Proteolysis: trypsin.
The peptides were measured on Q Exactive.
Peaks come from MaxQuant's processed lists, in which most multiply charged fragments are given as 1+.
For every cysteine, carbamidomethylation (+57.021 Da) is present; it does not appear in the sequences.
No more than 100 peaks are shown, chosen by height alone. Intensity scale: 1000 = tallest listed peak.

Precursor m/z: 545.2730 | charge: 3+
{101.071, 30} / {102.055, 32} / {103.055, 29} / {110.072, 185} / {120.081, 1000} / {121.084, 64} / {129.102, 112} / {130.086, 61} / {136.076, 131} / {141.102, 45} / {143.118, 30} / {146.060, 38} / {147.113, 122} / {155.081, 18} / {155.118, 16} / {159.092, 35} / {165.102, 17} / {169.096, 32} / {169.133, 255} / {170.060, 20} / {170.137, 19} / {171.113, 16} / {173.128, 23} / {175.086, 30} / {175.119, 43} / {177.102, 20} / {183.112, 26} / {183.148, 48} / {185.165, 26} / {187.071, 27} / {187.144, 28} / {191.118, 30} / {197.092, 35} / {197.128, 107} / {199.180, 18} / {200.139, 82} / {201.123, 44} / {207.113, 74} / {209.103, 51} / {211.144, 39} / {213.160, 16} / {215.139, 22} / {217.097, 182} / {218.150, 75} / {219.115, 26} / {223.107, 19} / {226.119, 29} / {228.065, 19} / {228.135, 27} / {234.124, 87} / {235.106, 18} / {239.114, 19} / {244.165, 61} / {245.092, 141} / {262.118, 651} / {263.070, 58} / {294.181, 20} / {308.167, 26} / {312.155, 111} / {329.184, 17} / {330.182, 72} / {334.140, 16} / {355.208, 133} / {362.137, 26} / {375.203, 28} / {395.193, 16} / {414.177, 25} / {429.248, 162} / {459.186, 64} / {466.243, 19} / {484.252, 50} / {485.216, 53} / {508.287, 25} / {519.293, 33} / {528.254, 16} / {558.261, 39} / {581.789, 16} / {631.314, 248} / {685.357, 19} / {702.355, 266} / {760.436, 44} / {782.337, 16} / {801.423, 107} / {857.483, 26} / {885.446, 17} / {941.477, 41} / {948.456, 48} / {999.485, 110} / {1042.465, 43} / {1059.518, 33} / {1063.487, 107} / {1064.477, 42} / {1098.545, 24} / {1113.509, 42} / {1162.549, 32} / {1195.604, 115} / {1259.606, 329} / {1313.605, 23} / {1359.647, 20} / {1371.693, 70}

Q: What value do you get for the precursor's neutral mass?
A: 1632.797 Da = 3 × (m/z − 1.00728).

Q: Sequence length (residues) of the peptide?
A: It contains 14 residues.

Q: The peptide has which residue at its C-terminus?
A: K, lysine.

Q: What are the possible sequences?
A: FNLPVDM(+15.99)VAFEHAK (near certain)

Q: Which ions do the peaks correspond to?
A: 147.113 (y1) | 218.150 (y2) | 355.208 (y3) | 484.252 (y4) | 631.314 (y5) | 702.355 (y6) | 801.423 (y7) | 948.456 (y8) | 1063.487 (y9) | 1162.549 (y10) | 1259.606 (y11) | 262.118 (b2) | 375.203 (b3) | 129.102 (y1-H2O) | 130.086 (y1-NH3) | 200.139 (y2-H2O) | 201.123 (y2-NH3) | 466.243 (y4-H2O) | 999.485 (y9-CH4SO) | 1195.604 (y11-CH4SO) | 245.092 (b2-NH3) | 234.124 (a2) | 143.118 (internal-VA-CO) | 169.133 (internal-PV-CO) | 171.113 (internal-VA) | 183.148 (internal-LP-CO) | 191.118 (internal-AF-CO) | 197.128 (internal-PV) | 209.103 (internal-HA) | 211.144 (internal-LP) | 219.115 (internal-AF) | 228.135 (internal-NL) | 263.070 (internal-DM(+15.99)) | 312.155 (internal-PVD) | 362.137 (internal-VDM(+15.99)) | 414.177 (internal-FEH) | 485.216 (internal-AFEH) | 558.261 (internal-PVDM(+15.99)V) | 102.055 (imm E) | 110.072 (imm H) | 120.081 (imm F) | 121.084 (imm F isotope) | 170.137 (internal-PV-CO isotope)

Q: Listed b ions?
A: b2 and b3.

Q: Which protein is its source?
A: Nebulin isoform X1 (neb, A0AC58GGB3), residues 4028 to 4041.

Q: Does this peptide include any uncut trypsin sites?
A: Missed sites: 0.

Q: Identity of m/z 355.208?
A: That's y3 at m/z 355.208, in other words the last 3 residues (HAK), charge 1+.